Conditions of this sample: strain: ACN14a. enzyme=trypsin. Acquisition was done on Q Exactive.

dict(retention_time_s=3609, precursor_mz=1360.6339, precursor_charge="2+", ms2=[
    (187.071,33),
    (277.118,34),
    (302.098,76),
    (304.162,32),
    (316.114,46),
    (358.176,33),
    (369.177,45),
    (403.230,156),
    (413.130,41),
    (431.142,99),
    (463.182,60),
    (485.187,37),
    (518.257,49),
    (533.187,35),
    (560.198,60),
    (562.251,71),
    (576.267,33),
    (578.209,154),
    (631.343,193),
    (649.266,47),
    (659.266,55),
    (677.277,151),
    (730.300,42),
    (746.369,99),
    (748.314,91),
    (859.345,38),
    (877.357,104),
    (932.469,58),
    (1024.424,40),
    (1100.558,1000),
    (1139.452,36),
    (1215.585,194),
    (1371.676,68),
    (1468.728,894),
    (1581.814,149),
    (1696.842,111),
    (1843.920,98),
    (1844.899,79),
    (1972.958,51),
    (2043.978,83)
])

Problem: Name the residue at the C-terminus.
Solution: Arginine (R).

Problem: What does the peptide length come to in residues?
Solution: A total of 25 residues.

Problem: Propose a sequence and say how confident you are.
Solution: {"DGEEFVAEFDLPGVDPASVDLDVER": "firm, 99%"}

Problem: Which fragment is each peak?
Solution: 304.162 [y2], 403.230 [y3], 518.257 [y4], 631.343 [y5], 746.369 [y6], 932.469 [y8], 1100.558 [y10], 1215.585 [y11], 1371.676 [y13], 1468.728 [y14], 1581.814 [y15], 1696.842 [y16], 1843.920 [y17], 1972.958 [y18], 2043.978 [y19], 302.098 [b3], 431.142 [b4], 578.209 [b5], 677.277 [b6], 748.314 [b7], 877.357 [b8], 1024.424 [b9], 1139.452 [b10], 413.130 [b4-H2O], 560.198 [b5-H2O], 659.266 [b6-H2O], 730.300 [b7-H2O], 859.345 [b8-H2O], 187.071 [internal GE], 277.118 [internal EF], 316.114 [internal GEE], 369.177 [internal PGVD], 463.182 [internal GEEF]

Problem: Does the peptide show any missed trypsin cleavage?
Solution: No site was missed.

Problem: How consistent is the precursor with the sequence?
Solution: The deviation from the calculated m/z of 1360.6323 is +1.2 ppm.

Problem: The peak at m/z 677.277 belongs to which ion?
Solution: That peak, m/z 677.277, is b6: the first 6 residues (DGEEFV), charge 1+.

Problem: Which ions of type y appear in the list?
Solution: y2, y3, y4, y5, y6, y8, y10, y11, y13, y14, y15, y16, y17, y18 and y19.